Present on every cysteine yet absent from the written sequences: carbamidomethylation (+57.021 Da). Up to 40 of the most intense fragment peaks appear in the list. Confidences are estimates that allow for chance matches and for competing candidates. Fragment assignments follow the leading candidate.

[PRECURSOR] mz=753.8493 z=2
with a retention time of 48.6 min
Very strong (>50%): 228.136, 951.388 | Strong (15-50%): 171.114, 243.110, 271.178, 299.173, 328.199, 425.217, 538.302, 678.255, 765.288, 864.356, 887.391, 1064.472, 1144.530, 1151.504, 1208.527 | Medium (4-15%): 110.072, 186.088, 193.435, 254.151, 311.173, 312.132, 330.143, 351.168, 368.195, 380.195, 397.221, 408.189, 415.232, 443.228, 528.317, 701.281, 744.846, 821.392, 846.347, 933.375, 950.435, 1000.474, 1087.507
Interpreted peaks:
678.255 y7
765.288 y8
864.356 y9
951.388 y10
1064.472 y11
1151.504 y12
1208.527 y13
171.114 b2
228.136 b3
299.173 b4
443.228 b6
846.347 y9-H2O
887.391 y10-CH4SO
933.375 y10-H2O
1000.474 y11-CH4SO
1087.507 y12-CH4SO
1144.530 y13-CH4SO
425.217 b6-H2O
538.302 b7-H2O
271.178 a4
415.232 a6
744.846 precursor-H2O++
186.088 int GGA
243.110 int GGAG
312.132 int SHS
110.072 immonium H
Interpretation: LGGAGSISVSHSGM[+15.9949]GSS [99%]
Mods: oxidation on M14
Calculated monoisotopic mass: 1505.6780 Da
Source protein: Keratin, type II cytoskeletal 2 oral (KRT76, Q01546)
Residues: 585-601
Measured neutral mass: 1505.684 Da
Order not shown by the fragments: L1-G2, H11-S17

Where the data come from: The sample material stems from Homo sapiens. Experimental condition: material: saliva; clinical group: healthy; fraction: 4. Fragmentation technique: HCD.